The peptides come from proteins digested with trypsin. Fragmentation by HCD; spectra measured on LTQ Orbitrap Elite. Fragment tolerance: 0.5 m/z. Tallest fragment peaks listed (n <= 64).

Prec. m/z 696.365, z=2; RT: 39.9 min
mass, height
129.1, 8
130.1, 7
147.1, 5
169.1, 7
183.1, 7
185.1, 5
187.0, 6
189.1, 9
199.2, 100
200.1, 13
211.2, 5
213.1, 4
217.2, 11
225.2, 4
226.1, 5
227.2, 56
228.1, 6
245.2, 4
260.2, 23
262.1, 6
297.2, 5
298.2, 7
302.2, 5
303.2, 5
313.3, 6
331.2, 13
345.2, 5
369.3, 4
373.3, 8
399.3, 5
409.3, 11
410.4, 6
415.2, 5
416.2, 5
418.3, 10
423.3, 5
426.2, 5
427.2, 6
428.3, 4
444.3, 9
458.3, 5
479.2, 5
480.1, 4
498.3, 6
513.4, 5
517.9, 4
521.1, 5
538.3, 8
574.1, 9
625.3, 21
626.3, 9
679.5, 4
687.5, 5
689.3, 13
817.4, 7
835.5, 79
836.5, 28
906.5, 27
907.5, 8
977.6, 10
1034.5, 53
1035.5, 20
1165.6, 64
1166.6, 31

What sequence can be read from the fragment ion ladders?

For the precursor at m/z 696.365 in charge state 2+, the neutral mass is 1390.715 Da.

Take water plus a proton (19.018) as the start and read the y series from the C-terminus:
y1 147.1: +128.1 = K/Q
y2 262.1: +115.0 = D
y3 409.3: +147.2 = F
y4 538.3: +129.0 = E
y5 625.3: +87.0 = S
y7 835.5: +210.2 = a gap consistent with L/I + P
y8 906.5: +71.0 = A
y9 977.6: +71.1 = A
y10 1034.5: +56.9 = G
y11 1165.6: +131.1 = M
End of the y ladder to MH+: 226.1 = a gap consistent with E + P, or L/I + L/I

b series, N-terminal residue first, counted from a proton (1.007):
b2 227.2: +226.2 = a gap consistent with E + P, or L/I + L/I
b4 415.2: +188.0 = a gap consistent with G + M, or S + T

So far the sequence reads [226.2 Da]MGAA[210.2 Da]SEFD(K/Q), with masses in place of the unread parts.

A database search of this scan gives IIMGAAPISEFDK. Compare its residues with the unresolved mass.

226.2 = II (calculated 226.168)
210.2 = PI (calculated 210.137)
The whole peptide comes to 1390.717 Da, against 1390.715 measured.

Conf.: 99%
Peaks accounted for: 129.1 -> y1-H2O, 147.1 -> y1, 199.2 -> a2, 227.2 -> b2, 245.2 -> y2-NH3, 262.1 -> y2, 409.3 -> y3, 415.2 -> b4, 418.3 -> y7²⁺, 458.3 -> a5, 517.9 -> y10²⁺, 538.3 -> y4, 625.3 -> y5, 626.3 -> y5 M+1, 687.5 -> p-H2O²⁺, 817.4 -> y7-H2O, 835.5 -> y7, 906.5 -> y8, 907.5 -> y8 M+1, 977.6 -> y9, 1034.5 -> y10, 1035.5 -> y10 M+1, 1165.6 -> y11, 1166.6 -> y11 M+1